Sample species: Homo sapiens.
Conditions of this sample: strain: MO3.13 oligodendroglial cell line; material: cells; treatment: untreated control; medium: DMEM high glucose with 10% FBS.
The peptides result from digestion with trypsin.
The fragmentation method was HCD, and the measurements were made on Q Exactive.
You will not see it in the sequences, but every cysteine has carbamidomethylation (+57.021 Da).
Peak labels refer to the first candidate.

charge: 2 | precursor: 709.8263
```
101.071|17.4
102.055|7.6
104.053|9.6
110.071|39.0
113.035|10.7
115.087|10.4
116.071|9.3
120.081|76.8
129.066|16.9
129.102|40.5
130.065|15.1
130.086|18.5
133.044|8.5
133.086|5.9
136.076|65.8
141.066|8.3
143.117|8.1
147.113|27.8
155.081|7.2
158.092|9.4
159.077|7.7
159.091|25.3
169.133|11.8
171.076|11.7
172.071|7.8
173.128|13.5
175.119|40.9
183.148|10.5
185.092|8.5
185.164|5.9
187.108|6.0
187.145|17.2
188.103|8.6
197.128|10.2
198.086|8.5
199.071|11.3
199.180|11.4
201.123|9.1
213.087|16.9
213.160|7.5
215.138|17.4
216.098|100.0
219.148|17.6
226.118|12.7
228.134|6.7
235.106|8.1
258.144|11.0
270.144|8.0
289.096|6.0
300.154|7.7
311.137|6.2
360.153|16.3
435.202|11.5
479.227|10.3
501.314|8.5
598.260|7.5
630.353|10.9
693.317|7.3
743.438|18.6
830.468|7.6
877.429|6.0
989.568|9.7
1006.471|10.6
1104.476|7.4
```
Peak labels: 147.113 [y1 +K] | 435.202 [y3 +CQ] | 598.260 [y4 +Y] | 1104.476 [y8] | 216.098 [b2 +TN] | 129.102 [y1-H2O] | 130.086 [y1-NH3] | 258.144 [y2-NH3] | 198.086 [b2-H2O] | 199.071 [b2-NH3] | 188.103 [a2] | 360.153 [internal-PDF] | 101.071 [imm(Q)] | 120.081 [imm(F)] | 133.044 [imm(C(cam))] | 136.076 [imm(Y)]
Plausible peptides:
#1 TNVPDFFYCQK (confidence 99%)
Modified residues: only the fixed ones; Monoisotopic mass: 1417.6336 Da; Share of listed intensity explained: 44%; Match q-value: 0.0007; Species: Homo sapiens; Neutral mass: 1417.638 Da; Order taken from the database: T1-N2, P4-F7, C9-Q10